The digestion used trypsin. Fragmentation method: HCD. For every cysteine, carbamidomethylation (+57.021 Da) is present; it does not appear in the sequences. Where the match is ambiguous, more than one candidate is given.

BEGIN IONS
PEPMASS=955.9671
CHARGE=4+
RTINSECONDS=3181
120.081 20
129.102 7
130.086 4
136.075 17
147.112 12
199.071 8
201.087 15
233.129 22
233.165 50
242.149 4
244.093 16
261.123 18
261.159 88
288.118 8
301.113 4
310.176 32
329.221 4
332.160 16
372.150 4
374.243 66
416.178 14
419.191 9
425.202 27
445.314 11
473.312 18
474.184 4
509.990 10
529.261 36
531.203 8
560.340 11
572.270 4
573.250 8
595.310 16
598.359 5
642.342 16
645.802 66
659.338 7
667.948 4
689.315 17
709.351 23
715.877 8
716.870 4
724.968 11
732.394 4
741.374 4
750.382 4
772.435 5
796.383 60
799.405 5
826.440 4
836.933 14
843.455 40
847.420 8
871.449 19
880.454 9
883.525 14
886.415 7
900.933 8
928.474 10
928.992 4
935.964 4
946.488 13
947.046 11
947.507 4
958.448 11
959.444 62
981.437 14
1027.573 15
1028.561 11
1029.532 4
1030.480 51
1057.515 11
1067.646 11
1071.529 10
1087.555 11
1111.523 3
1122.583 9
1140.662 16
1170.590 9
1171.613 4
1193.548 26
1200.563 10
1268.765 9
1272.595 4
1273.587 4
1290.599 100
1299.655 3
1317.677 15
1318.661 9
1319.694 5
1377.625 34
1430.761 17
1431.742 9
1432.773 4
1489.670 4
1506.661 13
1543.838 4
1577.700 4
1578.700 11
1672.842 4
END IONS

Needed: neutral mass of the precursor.
In daltons, 3819.839, from (m/z − 1.00728) × 4.

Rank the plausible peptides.
FLLVGDSDVGKGEILESLQDGAAESPYAYSNGIDYK (very high)

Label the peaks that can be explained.
  147.112 y1
  310.176 y2
  425.202 y3
  595.310 y5
  709.351 y6
  796.383 y7
  959.444 y8
  1030.480 y9
  1193.548 y10
  1290.599 y11
  645.802 y11++
  1377.625 y12
  689.315 y12++
  1506.661 y13
  1577.700 y14
  261.159 b2
  374.243 b3
  473.312 b4
  732.394 b7
  847.420 b8
  946.488 b9
  1317.677 b13
  659.338 b13++
  1430.761 b14
  715.877 b14++
  1543.838 b15
  836.933 b16++
  880.454 b17++
  1122.583 b22++
  129.102 y1-H2O
  130.086 y1-NH3
  1272.595 y11-H2O
  1273.587 y11-NH3
  928.474 b9-H2O
  1171.613 b12-NH3
  1299.655 b13-H2O
  871.449 b17-H2O++
  233.165 a2
  445.314 a4
  201.087 internal AE
  233.129 internal PY-CO
  242.149 internal LQ
  244.093 internal QD
  261.123 internal PY
  288.118 internal AES
  301.113 internal QDG
  332.160 internal PYA
  372.150 internal QDGA
  419.191 internal SPYA
  120.081 imm. F
  136.075 imm. Y